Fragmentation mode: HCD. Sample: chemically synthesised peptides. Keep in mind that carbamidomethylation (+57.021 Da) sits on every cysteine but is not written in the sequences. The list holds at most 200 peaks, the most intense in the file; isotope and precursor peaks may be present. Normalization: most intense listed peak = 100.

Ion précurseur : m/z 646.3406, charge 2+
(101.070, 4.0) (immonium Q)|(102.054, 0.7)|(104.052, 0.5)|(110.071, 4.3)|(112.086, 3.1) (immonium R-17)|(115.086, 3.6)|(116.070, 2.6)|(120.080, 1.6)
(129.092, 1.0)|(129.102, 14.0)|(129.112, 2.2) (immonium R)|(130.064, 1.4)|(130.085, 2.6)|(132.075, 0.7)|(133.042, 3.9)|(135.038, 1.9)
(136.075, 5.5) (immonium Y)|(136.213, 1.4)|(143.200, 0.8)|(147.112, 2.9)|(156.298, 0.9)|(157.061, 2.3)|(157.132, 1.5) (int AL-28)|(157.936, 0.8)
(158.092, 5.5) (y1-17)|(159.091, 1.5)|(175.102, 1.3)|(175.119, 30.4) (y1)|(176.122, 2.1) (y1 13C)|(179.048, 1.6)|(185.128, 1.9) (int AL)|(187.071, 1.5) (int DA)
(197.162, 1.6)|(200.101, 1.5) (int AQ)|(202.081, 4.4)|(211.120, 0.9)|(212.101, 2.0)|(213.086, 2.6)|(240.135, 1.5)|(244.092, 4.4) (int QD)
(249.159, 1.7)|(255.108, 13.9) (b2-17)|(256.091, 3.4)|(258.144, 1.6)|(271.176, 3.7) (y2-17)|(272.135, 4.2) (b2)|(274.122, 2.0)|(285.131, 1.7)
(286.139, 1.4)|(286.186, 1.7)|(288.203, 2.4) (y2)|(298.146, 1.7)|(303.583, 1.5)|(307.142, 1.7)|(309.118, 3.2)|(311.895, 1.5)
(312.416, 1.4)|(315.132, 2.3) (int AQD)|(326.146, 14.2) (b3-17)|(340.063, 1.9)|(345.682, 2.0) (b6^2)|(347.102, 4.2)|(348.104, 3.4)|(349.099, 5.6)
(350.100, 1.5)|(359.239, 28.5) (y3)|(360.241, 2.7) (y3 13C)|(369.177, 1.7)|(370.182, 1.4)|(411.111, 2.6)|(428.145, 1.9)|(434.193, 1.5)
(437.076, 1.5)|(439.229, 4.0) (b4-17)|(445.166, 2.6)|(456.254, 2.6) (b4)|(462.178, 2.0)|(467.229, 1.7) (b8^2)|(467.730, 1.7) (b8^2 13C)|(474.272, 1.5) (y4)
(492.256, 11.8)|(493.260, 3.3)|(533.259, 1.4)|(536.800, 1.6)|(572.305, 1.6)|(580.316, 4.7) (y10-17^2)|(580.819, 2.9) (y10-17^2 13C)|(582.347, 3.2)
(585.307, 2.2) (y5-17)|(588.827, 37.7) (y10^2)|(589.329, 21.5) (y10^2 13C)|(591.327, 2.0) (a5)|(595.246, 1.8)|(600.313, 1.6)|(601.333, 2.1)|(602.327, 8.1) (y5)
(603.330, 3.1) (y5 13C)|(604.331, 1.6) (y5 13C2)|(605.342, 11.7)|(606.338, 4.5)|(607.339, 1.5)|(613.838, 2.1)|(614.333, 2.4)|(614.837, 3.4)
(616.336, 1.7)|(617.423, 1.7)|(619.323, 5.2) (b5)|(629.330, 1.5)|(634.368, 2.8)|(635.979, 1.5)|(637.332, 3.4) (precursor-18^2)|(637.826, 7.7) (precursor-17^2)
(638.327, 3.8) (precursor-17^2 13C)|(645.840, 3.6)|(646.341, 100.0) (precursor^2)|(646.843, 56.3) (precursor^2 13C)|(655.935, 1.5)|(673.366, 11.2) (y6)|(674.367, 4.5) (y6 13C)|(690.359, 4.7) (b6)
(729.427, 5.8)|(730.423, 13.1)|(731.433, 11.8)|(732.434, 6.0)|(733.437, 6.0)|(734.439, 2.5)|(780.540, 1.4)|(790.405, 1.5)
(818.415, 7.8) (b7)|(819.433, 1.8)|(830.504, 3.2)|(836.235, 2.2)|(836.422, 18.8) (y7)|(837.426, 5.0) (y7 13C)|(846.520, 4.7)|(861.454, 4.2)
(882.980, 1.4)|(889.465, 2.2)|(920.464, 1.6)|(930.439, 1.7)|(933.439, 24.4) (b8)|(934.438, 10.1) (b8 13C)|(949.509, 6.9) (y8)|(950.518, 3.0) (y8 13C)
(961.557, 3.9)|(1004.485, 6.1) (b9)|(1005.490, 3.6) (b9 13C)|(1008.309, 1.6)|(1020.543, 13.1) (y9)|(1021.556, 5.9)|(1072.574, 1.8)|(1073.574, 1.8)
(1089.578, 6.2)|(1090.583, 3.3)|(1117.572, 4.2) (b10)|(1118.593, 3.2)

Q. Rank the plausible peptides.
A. DRALYAQDALR
Confidence: 99%
Runners-up: none close

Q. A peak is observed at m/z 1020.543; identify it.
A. The peak at m/z 1020.543 belongs to y9, i.e. the last 9 residues (ALYAQDALR), charge 1+.